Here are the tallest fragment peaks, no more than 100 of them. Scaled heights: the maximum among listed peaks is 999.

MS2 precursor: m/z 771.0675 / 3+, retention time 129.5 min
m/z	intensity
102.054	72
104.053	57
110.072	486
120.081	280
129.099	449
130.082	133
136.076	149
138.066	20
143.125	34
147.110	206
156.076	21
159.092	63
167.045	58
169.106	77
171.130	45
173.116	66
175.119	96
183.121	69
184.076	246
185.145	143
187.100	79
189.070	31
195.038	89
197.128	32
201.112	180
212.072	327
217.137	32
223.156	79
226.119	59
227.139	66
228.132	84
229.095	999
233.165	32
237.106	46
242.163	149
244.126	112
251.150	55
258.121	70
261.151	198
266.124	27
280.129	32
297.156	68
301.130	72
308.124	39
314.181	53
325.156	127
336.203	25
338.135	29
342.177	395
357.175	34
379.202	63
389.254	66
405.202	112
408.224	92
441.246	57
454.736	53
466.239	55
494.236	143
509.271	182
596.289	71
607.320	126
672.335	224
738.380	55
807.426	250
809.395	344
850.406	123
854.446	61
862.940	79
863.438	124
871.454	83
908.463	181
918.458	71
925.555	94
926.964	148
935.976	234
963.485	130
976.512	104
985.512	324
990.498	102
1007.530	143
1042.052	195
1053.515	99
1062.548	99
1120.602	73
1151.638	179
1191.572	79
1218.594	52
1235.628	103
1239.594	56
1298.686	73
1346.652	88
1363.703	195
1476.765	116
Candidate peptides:
1. NNLVEQHIQDIVVHYTFNK | near certain
Modified residues: none | Elemental formula: C104H159N29O31 | Monoisotopic mass: 2310.1757 Da | Error: +2.2 ppm | Cleavages seen: 13 of 18 | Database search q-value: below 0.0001
Matched peaks: 102.054 -> imm(E), 110.072 -> imm(H), 120.081 -> imm(F), 136.076 -> imm(Y), 223.156 -> internal HI-CO, 229.095 -> b2+, 244.126 -> y2-NH3+, 251.150 -> internal HI, 266.124 -> internal QH, 301.130 -> internal HY, 314.181 -> a3+, 336.203 -> internal VVH, 342.177 -> b3+, 357.175 -> internal VEQ, 405.202 -> y6++, 408.224 -> y3+, 441.246 -> b4+, 454.736 -> y7++, 466.239 -> b8-NH3++, 494.236 -> internal VEQH, 509.271 -> y4+, 596.289 -> b10++, 672.335 -> y5+, 807.426 -> y13++, 809.395 -> y6+, 862.940 -> y14-NH3++, 863.438 -> y14-NH3++ 13C, 871.454 -> y14++, 908.463 -> y7+, 926.964 -> y15-H2O++, 935.976 -> y15++, 976.512 -> y16-H2O++, 985.512 -> y16++, 990.498 -> y8-NH3+, 1007.530 -> y8+, 1042.052 -> y17++, 1191.572 -> b10+, 1363.703 -> y11+

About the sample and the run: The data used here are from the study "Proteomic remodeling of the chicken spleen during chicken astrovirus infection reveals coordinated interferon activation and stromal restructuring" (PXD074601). organism=Gallus gallus. Experimental condition: strain: specific-pathogen-free White Leghorn; material: spleen; time: 4 days post-infection. The protease used was trypsin. Mass spectrometer used: Q Exactive.